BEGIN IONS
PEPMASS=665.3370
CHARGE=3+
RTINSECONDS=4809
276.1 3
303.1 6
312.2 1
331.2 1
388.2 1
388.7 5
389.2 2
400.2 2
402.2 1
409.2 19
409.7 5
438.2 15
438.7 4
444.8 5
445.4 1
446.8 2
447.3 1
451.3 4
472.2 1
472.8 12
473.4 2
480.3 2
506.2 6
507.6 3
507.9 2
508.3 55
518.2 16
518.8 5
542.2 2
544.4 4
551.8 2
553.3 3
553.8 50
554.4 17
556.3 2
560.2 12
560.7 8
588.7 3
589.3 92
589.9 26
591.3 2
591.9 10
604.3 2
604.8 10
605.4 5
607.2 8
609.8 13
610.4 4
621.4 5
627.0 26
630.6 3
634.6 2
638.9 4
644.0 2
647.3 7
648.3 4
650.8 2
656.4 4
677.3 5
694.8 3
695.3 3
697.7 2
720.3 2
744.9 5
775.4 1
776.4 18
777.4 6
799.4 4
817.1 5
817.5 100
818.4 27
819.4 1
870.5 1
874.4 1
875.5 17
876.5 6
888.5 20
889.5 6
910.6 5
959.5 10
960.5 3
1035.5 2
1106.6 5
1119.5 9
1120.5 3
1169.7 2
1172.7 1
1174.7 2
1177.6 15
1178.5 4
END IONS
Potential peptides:
* (tmtpro)-ADWVVC(cam)AAPLTDDTR (almost certain)
Share of listed intensity explained: 61% | Bonds covered: 10 of 14 | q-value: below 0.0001 | Organism: Streptomyces formicae | Precursor neutral mass: 1992.989 Da | Order taken from the database: A1-W3, P9-L10
Fragment annotation:
y2: 276.1
y4: 506.2
y5: 607.2
y7: 817.5
y7++: 409.2
y8: 888.5
y8++: 444.8
y9: 959.5
y10: 1119.5
y10++: 560.2
y11++: 609.8
b3: 677.3
b4: 776.4
b5: 875.5
b5++: 438.2
b6: 1035.5
b7: 1106.6
b7++: 553.8
b8: 1177.6
b8++: 589.3
b11++: 744.9
b14++: 910.6
y7-H2O: 799.4
b4 isotope: 777.4
y7 isotope: 818.4
b5 isotope: 876.5
y8 isotope: 889.5
y9 isotope: 960.5
y10 isotope: 1120.5
b8 isotope: 1178.5

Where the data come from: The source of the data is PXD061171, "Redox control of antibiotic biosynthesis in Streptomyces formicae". Taxonomy: Streptomyces formicae. Sample details: material: whole-cell biomass; medium: SFM agar; time: 5 days growth. Digestion enzyme: trypsin. Instrument = Orbitrap Eclipse; fragmentation = CID. Expect fragment mass errors of up to 0.5 m/z.